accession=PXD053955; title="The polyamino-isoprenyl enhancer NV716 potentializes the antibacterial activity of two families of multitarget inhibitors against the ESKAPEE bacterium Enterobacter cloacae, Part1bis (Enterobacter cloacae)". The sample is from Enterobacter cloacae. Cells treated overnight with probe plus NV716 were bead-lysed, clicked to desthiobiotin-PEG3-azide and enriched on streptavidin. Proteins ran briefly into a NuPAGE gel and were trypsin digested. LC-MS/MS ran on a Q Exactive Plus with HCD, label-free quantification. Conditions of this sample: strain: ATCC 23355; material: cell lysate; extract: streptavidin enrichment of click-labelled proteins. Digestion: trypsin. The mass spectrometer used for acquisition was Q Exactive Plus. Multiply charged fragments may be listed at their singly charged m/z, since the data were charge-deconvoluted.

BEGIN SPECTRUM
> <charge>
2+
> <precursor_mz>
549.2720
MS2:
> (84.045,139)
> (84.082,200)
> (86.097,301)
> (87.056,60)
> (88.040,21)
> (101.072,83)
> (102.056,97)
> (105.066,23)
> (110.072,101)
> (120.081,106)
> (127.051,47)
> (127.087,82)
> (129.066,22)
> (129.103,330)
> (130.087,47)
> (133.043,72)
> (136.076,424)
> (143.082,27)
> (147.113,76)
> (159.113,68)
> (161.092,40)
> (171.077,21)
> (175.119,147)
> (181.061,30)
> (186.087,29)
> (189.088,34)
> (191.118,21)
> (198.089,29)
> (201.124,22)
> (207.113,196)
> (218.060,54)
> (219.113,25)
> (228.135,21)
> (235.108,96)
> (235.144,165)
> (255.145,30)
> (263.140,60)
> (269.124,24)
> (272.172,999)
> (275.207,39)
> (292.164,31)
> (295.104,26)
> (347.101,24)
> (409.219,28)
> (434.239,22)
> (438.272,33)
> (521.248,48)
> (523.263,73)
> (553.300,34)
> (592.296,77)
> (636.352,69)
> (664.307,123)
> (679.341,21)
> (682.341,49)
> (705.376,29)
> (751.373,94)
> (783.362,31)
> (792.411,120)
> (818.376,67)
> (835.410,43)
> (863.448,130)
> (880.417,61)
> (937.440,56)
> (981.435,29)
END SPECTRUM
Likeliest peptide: VYK[Carbamyl]NYDPR
Chance of being right: 0.90
Formula: C49H72N14O15
Calculated monoisotopic mass: 1096.5302 Da
Share of listed intensity explained: 38%
Bond coverage: 4 of 7
Peak labels: immonium N (87.056); immonium D (88.040); immonium Y (136.076); y1 (175.119); a2 (235.144); y2-NH3 (255.145); b2 (263.140); y2 (272.172); b3 (434.239); y5 (664.307); y6-NH3 (818.376); y6 (835.410)